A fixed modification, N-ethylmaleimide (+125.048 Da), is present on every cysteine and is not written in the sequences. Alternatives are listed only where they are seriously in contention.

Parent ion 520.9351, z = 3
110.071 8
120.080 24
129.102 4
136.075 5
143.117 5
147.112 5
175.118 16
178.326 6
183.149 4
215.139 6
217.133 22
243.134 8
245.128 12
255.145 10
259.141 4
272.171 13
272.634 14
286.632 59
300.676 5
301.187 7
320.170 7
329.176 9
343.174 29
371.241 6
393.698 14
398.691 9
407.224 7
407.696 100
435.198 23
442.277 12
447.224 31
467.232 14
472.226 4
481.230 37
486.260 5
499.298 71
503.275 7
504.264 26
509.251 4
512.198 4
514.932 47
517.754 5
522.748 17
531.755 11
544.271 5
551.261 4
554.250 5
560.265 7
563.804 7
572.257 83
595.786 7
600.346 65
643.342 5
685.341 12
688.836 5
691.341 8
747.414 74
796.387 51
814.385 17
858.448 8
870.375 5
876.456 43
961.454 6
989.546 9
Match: RYDHLEFTGAVPR
Posterior probability: 0.99
Molecular formula: C70H105N21O20
Monoisotopic mass: 1559.7845 Da
Precursor mass error: -0.6 ppm
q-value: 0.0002
Precursor neutral mass: 1559.783 Da
Matched peaks: 110.071 is H immonium, 120.080 is F immonium, 136.075 is Y immonium, 175.118 is y1, 215.139 is LE-CO internal, 243.134 is LE internal, 255.145 is y2-NH3, 272.171 is y2, 286.632 is b4^2, 300.676 is y6^2, 320.170 is b2, 343.174 is b5^2, 371.241 is y3, 398.691 is b6-H2O^2, 407.696 is b6^2, 435.198 is b3, 442.277 is y4, 472.226 is b7-H2O^2, 481.230 is b7^2, 499.298 is y5, 514.932 is p-H2O^3, 522.748 is b8-H2O^2, 531.755 is b8^2, 551.261 is b9-H2O^2, 554.250 is b4-H2O, 560.265 is b9^2, 563.804 is y10^2, 572.257 is b4, 595.786 is b10^2, 600.346 is y6, 685.341 is b5, 747.414 is y7, 814.385 is b6, 858.448 is y8-H2O, 876.456 is y8, 961.454 is b7, 989.546 is y9

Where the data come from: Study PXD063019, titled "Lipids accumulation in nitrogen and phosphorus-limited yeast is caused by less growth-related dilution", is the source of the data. The study's record names Yarrowia lipolytica and Rhodotorula toruloides. Recorded for this sample: strain: IFO0880; material: cells; method: label-free data-dependent acquisition, Orbitrap Fusion Lumos. Proteolytic enzyme: trypsin. MS/MS fragmentation: HCD.